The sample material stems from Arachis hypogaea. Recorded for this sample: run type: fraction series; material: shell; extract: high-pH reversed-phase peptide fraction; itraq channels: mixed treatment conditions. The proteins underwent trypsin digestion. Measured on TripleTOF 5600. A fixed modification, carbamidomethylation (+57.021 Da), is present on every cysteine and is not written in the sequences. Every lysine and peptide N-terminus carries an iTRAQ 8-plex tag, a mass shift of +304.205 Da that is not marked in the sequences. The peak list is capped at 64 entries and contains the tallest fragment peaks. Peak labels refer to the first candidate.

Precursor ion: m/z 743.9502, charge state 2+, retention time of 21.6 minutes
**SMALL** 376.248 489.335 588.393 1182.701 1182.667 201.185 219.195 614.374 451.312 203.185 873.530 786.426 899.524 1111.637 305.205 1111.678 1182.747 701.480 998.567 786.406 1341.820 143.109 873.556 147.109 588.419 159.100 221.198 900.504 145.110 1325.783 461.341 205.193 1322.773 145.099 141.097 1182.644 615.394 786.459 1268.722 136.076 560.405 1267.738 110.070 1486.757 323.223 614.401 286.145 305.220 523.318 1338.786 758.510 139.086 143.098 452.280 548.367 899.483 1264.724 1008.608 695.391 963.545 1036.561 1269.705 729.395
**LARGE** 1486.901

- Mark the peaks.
  - 136.076: Y immonium
- 376.248: b(1)
- 451.312: y(1)
- 461.341: a(2)
- 489.335: b(2)
- 560.405: a(3)
- 588.393: b(3)
- 614.374: y(2)
- 701.480: b(4)
- 729.395: y(3)
- 758.510: b(5)
- 786.426: y(4)
- 873.530: b(6)
- 899.524: y(5)
- 998.567: y(6)
- 1111.678: y(7)
- 1486.901: prec

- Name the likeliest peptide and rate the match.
  - ALVLGDYK [0.99]

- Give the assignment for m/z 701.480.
  The peak at m/z 701.480 is the ion b(4), which here means the first 4 residues (ALVL), charge 1+.

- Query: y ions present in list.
  y1, y2, y3, y4, y5, y6 and y7.

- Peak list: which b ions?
  b1, b2, b3, b4, b5 and b6.